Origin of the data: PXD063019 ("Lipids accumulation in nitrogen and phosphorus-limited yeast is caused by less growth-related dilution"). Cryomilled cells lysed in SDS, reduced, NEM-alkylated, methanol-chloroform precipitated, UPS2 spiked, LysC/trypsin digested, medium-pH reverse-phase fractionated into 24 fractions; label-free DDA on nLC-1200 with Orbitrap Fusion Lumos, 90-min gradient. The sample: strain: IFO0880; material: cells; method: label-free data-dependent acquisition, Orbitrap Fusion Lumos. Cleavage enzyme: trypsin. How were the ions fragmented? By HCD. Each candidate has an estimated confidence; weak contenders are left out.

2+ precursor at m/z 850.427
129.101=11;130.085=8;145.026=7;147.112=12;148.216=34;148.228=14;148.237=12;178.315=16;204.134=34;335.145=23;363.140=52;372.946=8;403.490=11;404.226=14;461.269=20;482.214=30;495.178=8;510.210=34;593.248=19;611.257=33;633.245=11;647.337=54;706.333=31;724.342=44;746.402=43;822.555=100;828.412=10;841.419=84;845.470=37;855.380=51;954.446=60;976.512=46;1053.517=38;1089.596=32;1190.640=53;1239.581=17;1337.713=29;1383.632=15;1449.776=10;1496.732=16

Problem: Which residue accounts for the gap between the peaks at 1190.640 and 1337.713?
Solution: The step is 147.073; phenylalanine (F) has residue mass 147.068 and matches it.

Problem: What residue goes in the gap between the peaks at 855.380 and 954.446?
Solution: Peak-to-peak difference 99.066; matches valine (V), residue mass 99.068.

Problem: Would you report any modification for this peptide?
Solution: Yes, the peptide is modified: cyclisation to pyroglutamate on the N-terminus.

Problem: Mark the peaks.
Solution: 147.112 [y1 +K], 204.134 [y2 +G], 461.269 [y5 +SGL], 647.337 [y7 +GE], 746.402 [y8 +V], 845.470 [y9 +V], 976.512 [y10 +M], 1089.596 [y11 +L], 1190.640 [y12 +T], 1337.713 [y13 +F], 363.140 [b4], 510.210 [b5 +F], 611.257 [b6 +T], 724.342 [b7 +L], 855.380 [b8 +M], 954.446 [b9 +V], 1053.517 [b10 +V], 1239.581 [b12 +GE], 1383.632 [b14 +SG], 1496.732 [b15 +L], 129.101 [y1-H2O], 130.085 [y1-NH3], 593.248 [b6-H2O], 706.333 [b7-H2O], 335.145 [a4], 482.214 [a5], 841.419 [precursor-H2O²⁺]

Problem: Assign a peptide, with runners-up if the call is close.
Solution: (-17.03)-QGGHFTLMVVGESGLGK 0.99

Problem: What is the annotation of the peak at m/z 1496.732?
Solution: Peak m/z 1496.732 -> b15: the first 15 residues (QGGHFTLMVVGESGL), charge 1+.

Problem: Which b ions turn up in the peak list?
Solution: b4, b5, b6, b7, b8, b9, b10, b12, b14 and b15.

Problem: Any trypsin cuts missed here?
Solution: Zero.

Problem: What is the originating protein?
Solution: Septin-type G domain-containing protein (AAT19DRAFT_16805, A0A2T0A4E0, Rhodotorula toruloides), residues 20 to 36; number of other genes with the same peptide: 2.